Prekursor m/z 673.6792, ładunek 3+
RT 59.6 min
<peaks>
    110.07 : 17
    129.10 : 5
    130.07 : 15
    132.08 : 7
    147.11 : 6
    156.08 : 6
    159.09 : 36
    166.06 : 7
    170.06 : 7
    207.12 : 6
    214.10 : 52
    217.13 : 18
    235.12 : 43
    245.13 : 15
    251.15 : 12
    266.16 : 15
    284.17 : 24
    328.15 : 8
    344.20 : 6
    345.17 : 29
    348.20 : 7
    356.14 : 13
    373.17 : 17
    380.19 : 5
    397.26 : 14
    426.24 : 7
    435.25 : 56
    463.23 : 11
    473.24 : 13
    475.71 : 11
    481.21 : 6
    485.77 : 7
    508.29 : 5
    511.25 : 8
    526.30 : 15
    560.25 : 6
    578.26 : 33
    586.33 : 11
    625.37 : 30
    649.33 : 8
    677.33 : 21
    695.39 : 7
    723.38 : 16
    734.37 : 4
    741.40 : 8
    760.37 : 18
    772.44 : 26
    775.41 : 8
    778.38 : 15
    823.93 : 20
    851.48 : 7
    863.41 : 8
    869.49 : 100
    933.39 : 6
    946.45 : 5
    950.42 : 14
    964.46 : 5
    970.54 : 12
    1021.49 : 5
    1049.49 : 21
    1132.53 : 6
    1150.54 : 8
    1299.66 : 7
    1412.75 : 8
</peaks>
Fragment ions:
- 869.49: y7
- 435.25: y7²⁺
- 235.12: int PH
- 159.09: immonium W
- 578.26: int PHLDD
- 625.37: y5
- 345.17: a2
- 772.44: y6
- 284.17: y2
- 1049.49: b8
- 677.33: int PHLDDV
- 823.93: y14²⁺
- 217.13: int PF-CO
- 110.07: immonium H
- 373.17: b2
- 723.38: int PFVELH
- 245.13: int PF
- 266.16: y2-H2O
- 526.30: y4
- 950.42: b7
- 397.26: y3
- 473.24: int PFVE
- 251.15: int HL
- 970.54: y8
- 463.23: int PHLD
- 475.71: b7²⁺
- 586.33: int PFVEL
- 1150.54: b9
- 1412.75: y12
- 775.41: y13²⁺
- 485.77: y8²⁺
- 426.24: y7-H2O²⁺
- 348.20: int PHL
- 851.48: y7-H2O
- 1299.66: y11
- 147.11: y1
- 481.21: int HLDD
- 344.20: int PFV
- 1132.53: b9-H2O
- 207.12: int PH-CO
- 508.29: y4-H2O
- 129.10: y1-H2O
- 380.19: int ELH
- 1021.49: a8
Best candidate: WWPHLDDVTPFVELHK
P(correct): 99%
PTMs: none; Elemental formula: C98H135N23O24; Precursor mass error: +5.3 ppm; Source protein: Isopentenyl-diphosphate delta-isomerase 2 (IDI2, Q9BXS1); Position in protein: 208-223; Organism: Homo sapiens; Precursor neutral mass: 2018.016 Da; Residues the ladder does not order: none

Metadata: Source organism: Homo sapiens. Protease: trypsin. MS2 fragmentation method: HCD.